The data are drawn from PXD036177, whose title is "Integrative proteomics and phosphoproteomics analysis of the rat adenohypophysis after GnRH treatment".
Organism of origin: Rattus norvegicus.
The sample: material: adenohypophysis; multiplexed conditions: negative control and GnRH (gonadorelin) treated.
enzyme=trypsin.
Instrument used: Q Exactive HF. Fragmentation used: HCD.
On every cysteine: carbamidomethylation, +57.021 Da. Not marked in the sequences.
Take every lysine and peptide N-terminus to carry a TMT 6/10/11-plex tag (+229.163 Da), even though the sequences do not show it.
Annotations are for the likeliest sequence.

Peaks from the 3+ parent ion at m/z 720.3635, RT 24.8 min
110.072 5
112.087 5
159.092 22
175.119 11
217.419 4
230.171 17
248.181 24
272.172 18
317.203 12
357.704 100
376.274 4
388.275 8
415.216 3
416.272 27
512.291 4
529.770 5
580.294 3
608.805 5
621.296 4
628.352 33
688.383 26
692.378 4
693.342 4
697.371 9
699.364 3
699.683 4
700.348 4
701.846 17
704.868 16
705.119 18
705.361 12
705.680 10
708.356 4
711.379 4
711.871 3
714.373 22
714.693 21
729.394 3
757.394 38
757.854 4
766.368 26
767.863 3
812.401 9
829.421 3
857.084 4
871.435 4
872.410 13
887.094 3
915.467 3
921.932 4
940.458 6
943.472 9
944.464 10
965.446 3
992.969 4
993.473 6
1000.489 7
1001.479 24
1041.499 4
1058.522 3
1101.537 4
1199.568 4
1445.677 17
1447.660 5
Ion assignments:
175.119,y_1+
272.172,y_2+
357.704,y_6++
829.421,y_7+
415.216,y_7++
1058.522,y_9+
529.770,y_9++
580.294,y_10++
608.805,y_11++
701.846,y_12++
766.368,y_13++
872.410,y_15++
921.932,y_16++
317.203,b_1+
416.272,b_2+
628.352,b_4+
757.394,b_5+
943.472,b_6+
1000.489,b_7+
1101.537,b_8+
1445.677,b_11+
944.464,b_15++
992.969,b_16++
512.291,y_4-NH3+
697.371,y_6-NH3+
812.401,y_7-NH3+
940.458,y_8-NH3+
1041.499,y_9-NH3+
1199.568,y_11-NH3+
693.342,y_12-NH3++
757.854,y_13-NH3++
388.275,a_2+
729.394,a_5+
714.693,precursor-NH3+++
112.087,imm. R-NH3
159.092,imm. W
230.171,intact tag
993.473,b_16++ 13C
Candidates, best first: {"SVPDEWGTTQDGQTRPR": "99%"}
Molecular formula: C88[13C]4H144N27[15N]O32
Precursor mass error: +3.7 ppm
Intensity explained: 69%
Backbone bonds with an ion: 11 of 16
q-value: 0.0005
From protein: SEC23-interacting protein (Sec23ip, A6IA18)
Precursor neutral mass: 2158.069 Da
Cleavage: one end was not made by the enzyme
Stretches of unproven order: P3-D4, T9-Q10, G12-R15